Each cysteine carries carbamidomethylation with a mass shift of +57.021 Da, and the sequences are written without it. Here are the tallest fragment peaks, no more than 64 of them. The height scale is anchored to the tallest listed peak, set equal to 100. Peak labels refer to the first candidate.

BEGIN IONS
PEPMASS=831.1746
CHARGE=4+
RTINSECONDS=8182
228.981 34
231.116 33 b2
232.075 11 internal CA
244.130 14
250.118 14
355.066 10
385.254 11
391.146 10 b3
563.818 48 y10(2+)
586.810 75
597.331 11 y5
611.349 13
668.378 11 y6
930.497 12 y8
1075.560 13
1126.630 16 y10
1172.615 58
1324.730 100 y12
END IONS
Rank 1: MVCAVCSLHQLVNSPTSIPTPVYVAHELAK
Posterior probability: 0.60
Neutral mass: 3320.669 Da

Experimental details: Origin (species): Caenorhabditis elegans. Recorded for this sample: material: whole animals, neuronal proteins labelled by TurboID; genotype: pkc-1(nj3) loss of function; pan-neuronal TurboID; time: young adult; extract: streptavidin-enriched proteins, total peptides. The digesting enzyme was trypsin. Setup: Q Exactive HF, HCD.